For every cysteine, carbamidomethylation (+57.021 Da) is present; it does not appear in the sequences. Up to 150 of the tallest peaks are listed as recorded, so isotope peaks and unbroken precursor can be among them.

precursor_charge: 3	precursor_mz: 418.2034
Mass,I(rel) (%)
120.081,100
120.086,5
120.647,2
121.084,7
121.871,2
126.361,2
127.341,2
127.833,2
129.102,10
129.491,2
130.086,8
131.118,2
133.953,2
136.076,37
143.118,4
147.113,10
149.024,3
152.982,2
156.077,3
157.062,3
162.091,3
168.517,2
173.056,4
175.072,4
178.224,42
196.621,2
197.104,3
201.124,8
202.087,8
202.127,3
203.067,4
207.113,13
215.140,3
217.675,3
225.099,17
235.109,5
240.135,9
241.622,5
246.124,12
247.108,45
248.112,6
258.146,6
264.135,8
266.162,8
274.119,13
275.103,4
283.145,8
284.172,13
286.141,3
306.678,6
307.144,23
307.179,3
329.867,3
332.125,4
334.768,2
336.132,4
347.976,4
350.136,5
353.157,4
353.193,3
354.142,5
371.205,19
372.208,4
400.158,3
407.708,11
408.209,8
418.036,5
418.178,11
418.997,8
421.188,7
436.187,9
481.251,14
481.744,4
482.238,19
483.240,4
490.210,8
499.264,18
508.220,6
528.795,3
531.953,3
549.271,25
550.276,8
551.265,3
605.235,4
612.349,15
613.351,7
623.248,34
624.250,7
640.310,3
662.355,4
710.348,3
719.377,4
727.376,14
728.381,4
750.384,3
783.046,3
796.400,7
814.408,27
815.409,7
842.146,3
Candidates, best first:
  QYFSDIQSHK 99%
Monoisotopic mass: 1251.5884 Da | Error: -0.0 ppm | Explained intensity: 60% | Bonds covered: 7 of 9 | Precursor neutral mass: 1251.588 Da | Order not shown by the fragments: Q1-F3
Annotation:
immonium F: 120.081
immonium F iso1: 121.084
y1-H2O: 129.102
y1-NH3: 130.086
immonium Y: 136.076
y1: 147.113
SD-CO internal: 175.072
SH-CO internal: 197.104
SD internal: 203.067
FS-CO internal: 207.113
SH internal: 225.099
FS internal: 235.109
y4-NH3 2+: 241.622
a2: 264.135
y2-H2O: 266.162
b2-H2O: 274.119
b2-NH3: 275.103
y2: 284.172
y5 2+: 306.678
y5 2+ iso1: 307.179
FSD-H2O internal: 332.125
FSD internal: 350.136
QSH internal: 353.157
y3-H2O: 353.193
y3: 371.205
y3 iso1: 372.208
y7 2+: 407.708
y7 2+ iso1: 408.209
b3-H2O: 421.188
y4-H2O: 481.251
y4-NH3: 482.238
y4-NH3 iso1: 483.240
y4: 499.264
b4-H2O: 508.220
y5: 612.349
y5 iso1: 613.351
b5-H2O: 623.248
b5-H2O iso1: 624.250
y6-NH3: 710.348
y6: 727.376
y6 iso1: 728.381
y7-H2O: 796.400
y7: 814.408
y7 iso1: 815.409

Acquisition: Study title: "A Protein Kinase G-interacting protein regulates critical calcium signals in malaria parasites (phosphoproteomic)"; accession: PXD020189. The sample material stems from Plasmodium berghei ANKA. The study examines how the cGMP-dependent protein kinase PKG controls calcium signals in malaria parasites through its partner protein ICM1. Phosphoproteomic analysis in Plasmodium berghei gametocytes maps a densely phosphorylated ICM1 region whose phosphorylation depends on PKG activity. Experimental condition: strain: ANKA. Protein digestion was performed with trypsin. Spectra from Orbitrap Fusion Lumos.